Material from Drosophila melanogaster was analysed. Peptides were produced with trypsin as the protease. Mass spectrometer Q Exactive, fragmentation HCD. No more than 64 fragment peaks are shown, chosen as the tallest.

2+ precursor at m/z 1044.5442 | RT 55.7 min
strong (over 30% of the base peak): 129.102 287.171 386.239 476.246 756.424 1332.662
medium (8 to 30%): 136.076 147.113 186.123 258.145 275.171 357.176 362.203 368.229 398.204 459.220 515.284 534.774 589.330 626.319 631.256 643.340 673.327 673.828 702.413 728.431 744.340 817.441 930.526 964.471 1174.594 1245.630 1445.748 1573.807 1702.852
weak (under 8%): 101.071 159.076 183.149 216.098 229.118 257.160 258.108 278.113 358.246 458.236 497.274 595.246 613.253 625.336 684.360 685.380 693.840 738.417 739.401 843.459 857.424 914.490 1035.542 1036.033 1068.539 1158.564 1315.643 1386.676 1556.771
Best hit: TGKVEQISAEDIDLINSQK
How sure: 0.99
Mods: none; Theoretical neutral mass: 2087.0746 Da; Bond coverage: 16 of 18; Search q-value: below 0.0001; Source protein: FACT complex subunit Ssrp1 (Ssrp, Q05344); Position in protein: 37-55; Species: Drosophila melanogaster; Precursor neutral mass: 2087.074 Da
Explained peaks: 101.071 -> immonium Q | 129.102 -> y1-H2O | 147.113 -> y1 | 159.076 -> b2 | 186.123 -> internal GK | 216.098 -> internal SQ | 229.118 -> internal VE | 257.160 -> y2-H2O | 258.108 -> internal EQ | 258.145 -> y2-NH3 | 275.171 -> y2 | 287.171 -> b3 | 357.176 -> internal VEQ | 358.246 -> a4 | 362.203 -> y3 | 368.229 -> b4-H2O | 386.239 -> b4 | 458.236 -> y4-H2O | 459.220 -> y4-NH3 | 476.246 -> y4 | 497.274 -> b5-H2O | 515.284 -> b5 | 589.330 -> y5 | 625.336 -> b6-H2O | 626.319 -> b6-NH3 | 643.340 -> b6 | 693.840 -> b13++ | 702.413 -> y6 | 728.431 -> a7 | 738.417 -> b7-H2O | 739.401 -> b7-NH3 | 756.424 -> b7 | 817.441 -> y7 | 843.459 -> b8 | 914.490 -> b9 | 930.526 -> y8 | 1035.542 -> precursor-H2O++ | 1036.033 -> precursor-NH3++ | 1158.564 -> b11 | 1174.594 -> y10 | 1245.630 -> y11 | 1315.643 -> y12-NH3 | 1332.662 -> y12 | 1386.676 -> b13 | 1445.748 -> y13 | 1556.771 -> y14-NH3 | 1573.807 -> y14 | 1702.852 -> y15